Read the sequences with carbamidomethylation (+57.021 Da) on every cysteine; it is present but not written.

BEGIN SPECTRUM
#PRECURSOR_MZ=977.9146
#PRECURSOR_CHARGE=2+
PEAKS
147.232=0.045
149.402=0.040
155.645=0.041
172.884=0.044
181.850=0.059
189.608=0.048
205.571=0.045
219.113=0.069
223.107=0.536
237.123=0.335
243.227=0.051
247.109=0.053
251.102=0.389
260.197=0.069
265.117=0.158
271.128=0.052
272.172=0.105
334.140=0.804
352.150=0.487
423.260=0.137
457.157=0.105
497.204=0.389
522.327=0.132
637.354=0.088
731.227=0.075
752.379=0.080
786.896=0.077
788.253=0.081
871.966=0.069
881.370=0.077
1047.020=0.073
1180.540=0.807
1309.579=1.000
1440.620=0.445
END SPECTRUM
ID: SYTYMESDPEDDVYLK
Est. probability: 0.99
Mods: none; From protein: Large ribosomal subunit protein uL1m (Mrpl1, Q99N96); Measured neutral mass: 1953.815 Da
Interpreted peaks:
260.197 y2
423.260 y3
522.327 y4
637.354 y5
752.379 y6
1180.540 y10
1309.579 y11
1440.620 y12
251.102 b2
352.150 b3
334.140 b3-H2O
497.204 b4-H2O
223.107 a2
237.123 internal-YT-CO
247.109 internal-YT-H2O
265.117 internal-YT
457.157 internal-DPED

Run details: Sample: Mus musculus. Conditions of this sample: material: RNA pull-down eluate from differentiated neuronal cell lysate; extract: desthiobiotinylated RNA affinity purification. Proteins were proteolysed with trypsin. Tandem mass spectra were obtained on Q Exactive HF. These are deconvoluted peaks, so an ion of higher charge, the precursor included, can appear at its 1+ m/z.